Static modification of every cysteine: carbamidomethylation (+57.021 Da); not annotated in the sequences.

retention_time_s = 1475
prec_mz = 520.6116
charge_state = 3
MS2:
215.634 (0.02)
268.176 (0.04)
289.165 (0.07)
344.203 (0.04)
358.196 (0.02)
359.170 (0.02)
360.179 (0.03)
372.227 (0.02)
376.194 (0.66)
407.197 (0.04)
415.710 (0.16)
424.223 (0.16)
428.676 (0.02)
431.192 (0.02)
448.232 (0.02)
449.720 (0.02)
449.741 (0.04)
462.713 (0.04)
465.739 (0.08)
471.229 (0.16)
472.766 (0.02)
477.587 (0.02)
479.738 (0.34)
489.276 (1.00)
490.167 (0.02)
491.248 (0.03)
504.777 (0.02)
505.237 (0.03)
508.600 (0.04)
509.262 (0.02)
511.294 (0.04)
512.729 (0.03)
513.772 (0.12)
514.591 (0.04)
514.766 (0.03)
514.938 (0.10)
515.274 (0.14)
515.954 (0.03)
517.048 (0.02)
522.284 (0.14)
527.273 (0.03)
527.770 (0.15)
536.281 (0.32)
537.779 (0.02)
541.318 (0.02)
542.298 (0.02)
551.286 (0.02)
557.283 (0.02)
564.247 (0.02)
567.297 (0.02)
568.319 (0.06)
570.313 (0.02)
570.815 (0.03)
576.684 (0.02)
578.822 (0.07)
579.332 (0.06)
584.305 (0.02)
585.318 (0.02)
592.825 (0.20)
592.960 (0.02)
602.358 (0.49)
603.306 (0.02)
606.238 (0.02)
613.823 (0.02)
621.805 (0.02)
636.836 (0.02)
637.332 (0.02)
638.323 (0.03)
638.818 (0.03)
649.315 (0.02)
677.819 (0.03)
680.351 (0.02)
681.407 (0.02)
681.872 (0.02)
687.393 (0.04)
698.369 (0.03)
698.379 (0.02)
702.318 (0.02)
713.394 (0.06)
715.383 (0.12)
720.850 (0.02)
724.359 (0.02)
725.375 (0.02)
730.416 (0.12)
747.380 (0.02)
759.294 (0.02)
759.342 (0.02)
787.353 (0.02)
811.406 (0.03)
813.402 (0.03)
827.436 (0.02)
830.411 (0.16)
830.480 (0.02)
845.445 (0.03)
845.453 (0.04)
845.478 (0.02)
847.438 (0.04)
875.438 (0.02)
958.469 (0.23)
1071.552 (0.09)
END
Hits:
#1 KRPEGFDQLISGGR (confidence 80%)
#2 KRPEGFDQLLSGGR (confidence 15%)
Mass alone cannot separate the I and L versions.
Measured neutral mass: 1558.813 Da
Fragment assignments, taking the likeliest candidate:
489.276  y5
376.194  y4
602.358  y6
479.738  b8(2+)
536.281  b9(2+)
958.469  b8
592.825  b10(2+)
471.229  b8-NH3(2+)
415.710  b7(2+)
830.411  b7
527.770  b9-NH3(2+)
515.274  precursor-NH3(3+) iso1
715.383  b6
730.416  y7
514.938  precursor-NH3(3+)
1071.552  b9
289.165  y3
568.319  b5
713.394  y7-NH3
268.176  b2-NH3
511.294  b4
407.197  b7-NH3(2+)
687.393  a6
638.323  y12(2+)
845.445  y8
527.273  b9-H2O(2+)
358.196  b6(2+)
584.305  b10-NH3(2+)
827.436  y8-H2O
431.192  int PEGF
359.170  y4-NH3
551.286  b5-NH3

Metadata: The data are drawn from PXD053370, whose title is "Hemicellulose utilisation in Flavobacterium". Sample from Flavobacterium sp. F52. Protein cleavage by trypsin. For these measurements the instrument was Orbitrap Fusion.